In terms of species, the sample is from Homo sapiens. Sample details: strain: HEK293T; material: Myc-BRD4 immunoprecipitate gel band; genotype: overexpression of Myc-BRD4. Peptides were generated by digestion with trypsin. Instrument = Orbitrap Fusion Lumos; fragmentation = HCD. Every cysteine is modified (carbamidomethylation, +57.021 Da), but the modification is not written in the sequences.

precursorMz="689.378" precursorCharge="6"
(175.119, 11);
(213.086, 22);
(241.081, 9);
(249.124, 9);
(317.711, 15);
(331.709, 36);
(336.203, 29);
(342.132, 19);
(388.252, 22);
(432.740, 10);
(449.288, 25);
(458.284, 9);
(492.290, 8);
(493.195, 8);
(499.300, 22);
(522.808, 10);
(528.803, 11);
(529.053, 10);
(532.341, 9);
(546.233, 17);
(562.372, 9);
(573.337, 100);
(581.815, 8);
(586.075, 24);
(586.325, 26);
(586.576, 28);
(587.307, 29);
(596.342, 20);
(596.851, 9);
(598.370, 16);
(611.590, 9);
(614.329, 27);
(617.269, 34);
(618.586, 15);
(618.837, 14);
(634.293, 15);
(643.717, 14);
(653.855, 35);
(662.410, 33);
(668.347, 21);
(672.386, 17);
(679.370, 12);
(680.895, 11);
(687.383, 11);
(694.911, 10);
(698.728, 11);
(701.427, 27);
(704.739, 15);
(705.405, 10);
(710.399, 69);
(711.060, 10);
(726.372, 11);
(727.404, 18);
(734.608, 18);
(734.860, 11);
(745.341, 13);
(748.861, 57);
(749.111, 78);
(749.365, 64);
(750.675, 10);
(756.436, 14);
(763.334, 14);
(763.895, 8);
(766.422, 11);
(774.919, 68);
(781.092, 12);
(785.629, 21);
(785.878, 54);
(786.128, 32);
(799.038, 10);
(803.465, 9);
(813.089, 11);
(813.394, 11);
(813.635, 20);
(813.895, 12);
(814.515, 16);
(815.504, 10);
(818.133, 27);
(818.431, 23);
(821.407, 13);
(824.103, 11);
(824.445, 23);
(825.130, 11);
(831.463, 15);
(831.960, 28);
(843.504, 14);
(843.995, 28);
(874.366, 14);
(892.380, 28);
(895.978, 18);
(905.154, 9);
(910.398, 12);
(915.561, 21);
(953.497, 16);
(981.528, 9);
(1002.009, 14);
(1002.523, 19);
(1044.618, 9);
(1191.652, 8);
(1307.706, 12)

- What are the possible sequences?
  1) LGRVVHIIQSREPSLKNSNPDEIEIDFETLKPSTLR - 99%

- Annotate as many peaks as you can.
  175.119: y1, 331.709: b6++, 336.203: VVH internal, 342.132: PDE internal, 388.252: b7++, 449.288: y8-H2O++, 458.284: y8++, 492.290: HIIQ internal, 493.195: DFET internal, 522.808: y9++, 573.337: y5, 596.342: y10++, 653.855: y11++, 662.410: b6, 668.347: y17+++, 672.386: b18+++, 694.911: b12++, 701.427: y6, 710.399: y12++, 774.919: y13++, 781.092: b21+++, 814.515: y7, 824.103: b22+++, 824.445: b22+++ iso1, 831.463: y14++, 831.960: y14++ iso1, 843.504: b15++, 895.978: y15++, 915.561: y8, 953.497: y16++, 1002.009: y17++, 1044.618: y9

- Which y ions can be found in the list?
  y1, y5, y6, y7, y8, y9, y10, y11, y12, y13, y14, y15, y16 and y17.

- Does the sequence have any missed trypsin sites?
  3 (after R3, R11 and K16).

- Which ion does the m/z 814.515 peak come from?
  mz=814.515; ion=y7; description=the last 7 residues (LKPSTLR), charge 1+

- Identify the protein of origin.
  Bromodomain-containing protein 4 (BRD4, O60885), residues 630 to 665.